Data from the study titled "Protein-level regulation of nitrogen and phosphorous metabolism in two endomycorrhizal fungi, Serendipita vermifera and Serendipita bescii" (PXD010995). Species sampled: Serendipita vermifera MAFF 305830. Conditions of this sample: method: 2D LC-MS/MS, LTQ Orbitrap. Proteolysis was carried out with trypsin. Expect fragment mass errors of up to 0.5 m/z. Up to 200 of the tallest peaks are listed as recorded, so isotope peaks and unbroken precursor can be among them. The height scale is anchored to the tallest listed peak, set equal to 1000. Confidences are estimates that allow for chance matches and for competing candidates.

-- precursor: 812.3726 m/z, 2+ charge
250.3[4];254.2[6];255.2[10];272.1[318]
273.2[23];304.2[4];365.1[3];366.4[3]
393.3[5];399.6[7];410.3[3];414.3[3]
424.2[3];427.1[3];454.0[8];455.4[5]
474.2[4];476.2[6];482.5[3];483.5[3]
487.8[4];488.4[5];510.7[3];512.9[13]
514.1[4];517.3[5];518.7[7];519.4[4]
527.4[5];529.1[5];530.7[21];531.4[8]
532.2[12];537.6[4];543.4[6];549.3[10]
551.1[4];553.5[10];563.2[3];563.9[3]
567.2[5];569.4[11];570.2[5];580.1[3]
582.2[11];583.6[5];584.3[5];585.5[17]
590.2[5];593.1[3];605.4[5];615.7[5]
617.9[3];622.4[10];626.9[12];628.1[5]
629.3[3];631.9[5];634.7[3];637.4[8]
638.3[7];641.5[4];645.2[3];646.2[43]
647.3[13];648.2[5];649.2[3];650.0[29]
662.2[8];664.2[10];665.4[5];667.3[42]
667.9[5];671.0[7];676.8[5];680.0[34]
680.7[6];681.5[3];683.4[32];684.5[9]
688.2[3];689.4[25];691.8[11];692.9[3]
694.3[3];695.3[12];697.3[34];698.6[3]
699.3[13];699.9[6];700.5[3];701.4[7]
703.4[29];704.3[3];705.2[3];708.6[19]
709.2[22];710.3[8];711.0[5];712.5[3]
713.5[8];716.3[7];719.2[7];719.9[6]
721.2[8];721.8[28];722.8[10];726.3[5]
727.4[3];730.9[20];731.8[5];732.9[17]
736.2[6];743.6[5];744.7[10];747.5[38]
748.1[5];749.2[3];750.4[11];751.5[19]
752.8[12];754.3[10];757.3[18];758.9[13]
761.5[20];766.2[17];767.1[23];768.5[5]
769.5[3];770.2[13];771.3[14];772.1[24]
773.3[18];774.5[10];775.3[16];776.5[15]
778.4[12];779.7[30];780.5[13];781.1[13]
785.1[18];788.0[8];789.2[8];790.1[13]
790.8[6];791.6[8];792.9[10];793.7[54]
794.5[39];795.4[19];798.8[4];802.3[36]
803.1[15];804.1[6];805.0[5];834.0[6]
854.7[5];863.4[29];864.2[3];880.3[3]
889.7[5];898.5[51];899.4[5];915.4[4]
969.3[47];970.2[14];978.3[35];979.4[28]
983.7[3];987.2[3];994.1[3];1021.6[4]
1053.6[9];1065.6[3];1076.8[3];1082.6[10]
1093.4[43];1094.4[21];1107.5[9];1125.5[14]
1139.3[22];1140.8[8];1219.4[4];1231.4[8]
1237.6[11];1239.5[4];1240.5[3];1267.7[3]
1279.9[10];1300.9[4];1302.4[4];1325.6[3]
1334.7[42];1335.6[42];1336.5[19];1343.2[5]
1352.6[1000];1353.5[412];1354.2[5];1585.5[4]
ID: LNEQGLAHDDGSDPR
P(correct): 99%
Modified residues: none; Chemical formula: C65H102N22O27; Precursor error: +1.3 ppm; Bonds covered: 6 of 14; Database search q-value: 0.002; Order not shown by the fragments: L1-Q4, G5-L6, A7-H8, G11-D13, P14-R15
Marked peaks: 1352.6 (b13), 1353.5 (b13 M+1), 272.1 (y2), 969.3 (y9), 1093.4 (b10), 646.2 (y6), 1335.6 (b13-NH3), 978.3 (b9), 863.4 (b8), 1139.3 (y11), 709.2 (b7-NH3), 1094.4 (b10 M+1), 1336.5 (b13-NH3 M+1), 970.2 (y9 M+1), 647.3 (y6 M+1), 710.3 (b7-NH3 M+1)